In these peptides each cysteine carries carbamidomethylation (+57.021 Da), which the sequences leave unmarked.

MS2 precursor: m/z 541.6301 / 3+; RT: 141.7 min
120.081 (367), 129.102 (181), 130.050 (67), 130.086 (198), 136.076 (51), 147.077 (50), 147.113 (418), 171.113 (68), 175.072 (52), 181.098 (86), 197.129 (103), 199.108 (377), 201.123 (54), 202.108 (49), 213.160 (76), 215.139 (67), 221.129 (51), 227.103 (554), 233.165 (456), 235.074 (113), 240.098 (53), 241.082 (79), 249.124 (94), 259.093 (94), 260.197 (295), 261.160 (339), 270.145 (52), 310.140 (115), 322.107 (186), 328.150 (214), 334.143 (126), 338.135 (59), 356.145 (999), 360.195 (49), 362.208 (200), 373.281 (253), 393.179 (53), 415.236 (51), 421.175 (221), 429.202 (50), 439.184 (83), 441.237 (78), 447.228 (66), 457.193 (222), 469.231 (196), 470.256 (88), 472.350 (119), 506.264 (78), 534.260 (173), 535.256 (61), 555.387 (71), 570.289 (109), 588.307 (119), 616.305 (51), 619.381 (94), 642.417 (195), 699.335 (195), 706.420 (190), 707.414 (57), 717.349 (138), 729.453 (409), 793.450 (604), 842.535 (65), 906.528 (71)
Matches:
1. IFTPEEISSM(ox)VLLK	very strong, 99%
Bonds covered: 11 of 13
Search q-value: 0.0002
Protein's organism: Caenorhabditis elegans
Precursor neutral mass: 1621.868 Da
Interpreted peaks:
  120.081 imm(F)
  129.102 y1-H2O
  130.086 y1-NH3
  147.113 y1
  233.165 a2
  260.197 y2
  261.160 b2
  310.140 TPE-H2O internal
  322.107 SSM(ox) internal
  328.150 TPE internal
  334.143 SM(ox)V internal
  338.135 PEE-H2O internal
  356.145 PEE internal
  360.195 M(ox)VL internal
  362.208 b3
  373.281 y3
  421.175 SSM(ox)V internal
  447.228 SM(ox)VL internal
  457.193 TPEE internal
  469.231 PEEI internal
  472.350 y4
  555.387 y5-CH4SO
  570.289 b5-H2O
  588.307 b5
  619.381 y5
  642.417 y6-CH4SO
  699.335 b6-H2O
  706.420 y6
  717.349 b6
  729.453 y7-CH4SO
  793.450 y7
  842.535 y8-CH4SO
  906.528 y8

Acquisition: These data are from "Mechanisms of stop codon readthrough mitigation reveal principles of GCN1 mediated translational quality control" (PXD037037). Species listed for the study: Caenorhabditis elegans and Homo sapiens. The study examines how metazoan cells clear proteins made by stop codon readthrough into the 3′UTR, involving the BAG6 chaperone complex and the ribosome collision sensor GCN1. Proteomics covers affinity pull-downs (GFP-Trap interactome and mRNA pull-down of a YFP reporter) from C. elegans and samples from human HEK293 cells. Peptides were produced with trypsin as the protease. Mass spectrometer: Q Exactive HF. Fragmentation method: HCD.